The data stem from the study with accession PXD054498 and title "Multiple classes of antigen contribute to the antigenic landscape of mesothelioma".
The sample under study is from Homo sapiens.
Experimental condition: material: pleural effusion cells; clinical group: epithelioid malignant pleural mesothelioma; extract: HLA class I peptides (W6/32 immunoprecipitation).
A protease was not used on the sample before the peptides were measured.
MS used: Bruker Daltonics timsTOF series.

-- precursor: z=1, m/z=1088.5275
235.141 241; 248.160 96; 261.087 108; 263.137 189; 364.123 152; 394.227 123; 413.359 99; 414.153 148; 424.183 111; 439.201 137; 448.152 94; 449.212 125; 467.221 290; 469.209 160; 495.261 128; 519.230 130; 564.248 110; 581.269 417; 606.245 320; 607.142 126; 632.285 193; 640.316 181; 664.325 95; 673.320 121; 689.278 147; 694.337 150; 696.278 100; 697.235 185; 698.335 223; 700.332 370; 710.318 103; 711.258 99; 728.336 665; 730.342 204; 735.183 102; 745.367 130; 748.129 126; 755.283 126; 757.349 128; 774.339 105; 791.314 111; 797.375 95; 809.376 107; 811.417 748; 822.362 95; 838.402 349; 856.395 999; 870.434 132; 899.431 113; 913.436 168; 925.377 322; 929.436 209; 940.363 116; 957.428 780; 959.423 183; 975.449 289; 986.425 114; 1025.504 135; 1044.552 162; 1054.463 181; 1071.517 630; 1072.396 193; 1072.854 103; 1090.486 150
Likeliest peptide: IHSENFQTL
Confidence in the match: high, 99%
Not ruled out: none found
Molecular formula: C48H73N13O16
Calculated mass: 1087.5298 Da
Share of listed intensity explained: 40%
Cleavages seen: 7 of 8
Source protein: Heterogeneous nuclear ribonucleoprotein Q (SYNCRIP, O60506)
Protein's organism: Homo sapiens
Order taken from the database: S3-E4
Ion assignments:
235.141 241 ?; 248.160 96 ?; 261.087 108 ?; 263.137 189 ?; 364.123 152 ?; 394.227 123 ?; 413.359 99 ?; 414.153 148 ?; 424.183 111 ?; 439.201 137 ?; 448.152 94 ?; 449.212 125 b4-H2O; 467.221 290 b4; 469.209 160 ?; 495.261 128 ?; 519.230 130 ?; 564.248 110 b5-NH3; 581.269 417 b5; 606.245 320 ?; 607.142 126 ?; 632.285 193 ?; 640.316 181 ?; 664.325 95 ?; 673.320 121 ?; 689.278 147 ?; 694.337 150 ?; 696.278 100 ?; 697.235 185 ?; 698.335 223 ?; 700.332 370 a6; 710.318 103 b6-H2O; 711.258 99 ?; 728.336 665 b6; 730.342 204 ?; 735.183 102 ?; 745.367 130 ?; 748.129 126 ?; 755.283 126 ?; 757.349 128 ?; 774.339 105 ?; 791.314 111 ?; 797.375 95 ?; 809.376 107 ?; 811.417 748 ?; 822.362 95 ?; 838.402 349 y7; 856.395 999 b7; 870.434 132 ?; 899.431 113 ?; 913.436 168 ?; 925.377 322 ?; 929.436 209 a8; 940.363 116 ?; 957.428 780 b8; 959.423 183 ?; 975.449 289 y8; 986.425 114 ?; 1025.504 135 ?; 1044.552 162 ?; 1054.463 181 ?; 1071.517 630 precursor-NH3; 1072.396 193 ?; 1072.854 103 ?; 1090.486 150 ?